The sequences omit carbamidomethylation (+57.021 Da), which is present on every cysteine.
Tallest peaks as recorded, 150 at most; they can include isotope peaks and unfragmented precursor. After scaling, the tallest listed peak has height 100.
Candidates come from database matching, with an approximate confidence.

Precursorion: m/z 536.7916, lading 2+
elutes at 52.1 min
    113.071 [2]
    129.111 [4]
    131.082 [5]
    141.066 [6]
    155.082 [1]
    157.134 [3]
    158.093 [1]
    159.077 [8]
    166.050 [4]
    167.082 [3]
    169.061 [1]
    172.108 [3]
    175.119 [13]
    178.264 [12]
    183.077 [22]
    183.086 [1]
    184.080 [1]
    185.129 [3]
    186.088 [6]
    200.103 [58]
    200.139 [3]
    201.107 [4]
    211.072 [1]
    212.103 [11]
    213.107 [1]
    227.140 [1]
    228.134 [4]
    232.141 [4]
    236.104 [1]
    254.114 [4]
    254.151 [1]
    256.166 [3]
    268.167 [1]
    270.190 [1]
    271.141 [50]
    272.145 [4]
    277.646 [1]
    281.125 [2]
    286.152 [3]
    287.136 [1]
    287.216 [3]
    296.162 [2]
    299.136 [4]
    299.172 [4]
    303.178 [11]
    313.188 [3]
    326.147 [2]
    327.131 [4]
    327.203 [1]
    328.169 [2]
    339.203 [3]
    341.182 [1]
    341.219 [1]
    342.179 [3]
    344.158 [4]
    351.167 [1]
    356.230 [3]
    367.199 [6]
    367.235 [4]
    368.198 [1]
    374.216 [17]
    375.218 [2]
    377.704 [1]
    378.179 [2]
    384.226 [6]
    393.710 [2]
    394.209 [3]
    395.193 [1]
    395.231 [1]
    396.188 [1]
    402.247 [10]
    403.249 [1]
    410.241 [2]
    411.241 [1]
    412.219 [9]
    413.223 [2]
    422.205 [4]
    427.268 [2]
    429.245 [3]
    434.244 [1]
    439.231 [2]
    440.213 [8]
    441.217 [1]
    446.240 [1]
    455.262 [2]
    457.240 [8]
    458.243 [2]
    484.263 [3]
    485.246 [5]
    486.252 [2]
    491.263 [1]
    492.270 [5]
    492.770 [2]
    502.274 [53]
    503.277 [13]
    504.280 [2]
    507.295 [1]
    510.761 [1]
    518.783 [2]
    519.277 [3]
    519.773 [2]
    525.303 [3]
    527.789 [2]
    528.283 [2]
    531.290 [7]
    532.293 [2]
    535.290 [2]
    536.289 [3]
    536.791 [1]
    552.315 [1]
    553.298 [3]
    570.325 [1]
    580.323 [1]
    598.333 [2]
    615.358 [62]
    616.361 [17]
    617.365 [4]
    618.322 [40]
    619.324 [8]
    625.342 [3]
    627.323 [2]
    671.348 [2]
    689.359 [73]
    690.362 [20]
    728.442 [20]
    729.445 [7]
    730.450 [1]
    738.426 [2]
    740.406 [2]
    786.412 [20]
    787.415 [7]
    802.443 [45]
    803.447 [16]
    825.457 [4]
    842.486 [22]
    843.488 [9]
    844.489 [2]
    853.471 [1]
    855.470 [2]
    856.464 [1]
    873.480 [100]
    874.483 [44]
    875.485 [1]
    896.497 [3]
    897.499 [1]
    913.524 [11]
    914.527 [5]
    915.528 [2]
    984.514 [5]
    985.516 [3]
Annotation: 175.119 y1 +R, 232.141 y2 +G, 303.178 y3 +A, 402.247 y4 +V, 531.290 y5 +E, 618.322 y6 +S, 689.359 y7 +A, 802.443 y8 +L, 873.480 y9 +A, 200.103 b2 +AQ, 271.141 b3 +A, 384.226 b4 +L, 455.262 b5 +A, 158.093 y1-NH3, 286.152 y3-NH3, 855.470 y9-H2O, 984.514 y10-NH3, 492.270 y10-H2O++, 183.077 b2-NH3, 254.114 b3-NH3, 367.199 b4-NH3, 172.108 a2, 356.230 a4, 427.268 a5, 527.789 precursor-H2O++, 528.283 precursor-NH3++, 536.791 precursor++, 157.134 internal-AL-CO, 185.129 internal-AL, 228.134 internal-VAG, 256.166 internal-ALA, 313.188 internal-QAL, 184.080 b2-NH3 isotope, 201.107 b2 isotope, 272.145 b3 isotope, 368.198 b4-NH3 isotope, 403.249 y4 isotope, 492.770 y10-H2O++ isotope, 532.293 y5 isotope, 619.324 y6 isotope, 690.362 y7 isotope, 803.447 y8 isotope, 874.483 y9 isotope, 875.485 y9 2nd isotope, 985.516 y10-NH3 isotope
Top hit: AQALASEVAGR
P(correct): 99%
Mods: none
Molecular formula: C44H77N15O16
Monoisotopic mass: 1071.5673 Da
Intensity explained: 55%
Bonds covered: 9 of 10
From protein: DNA gyrase subunit B (gyrB, Q2KE90)
Location: 637-647
Protein's organism: Rhizobium etli
Looks chimeric with: GTANLIQAQR (2+, m/z 536.30): 159.077 b2, 344.158 b4, 374.216 y3, 457.240 b5, 502.274 y4, 570.325 b6, 615.358 y5, 728.442 y6, 842.486 y7, 913.524 y8

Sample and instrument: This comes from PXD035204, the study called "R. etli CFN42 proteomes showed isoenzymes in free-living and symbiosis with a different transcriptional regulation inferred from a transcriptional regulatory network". The sample originates from Rhizobium etli CFN 42. Recorded for this sample: strain: CFN42; material: free-living cells; setting: free-living culture; time: 6 h growth; medium: minimal medium with ammonium chloride and succinate. Cleavage enzyme: trypsin. These are HCD spectra acquired on LTQ.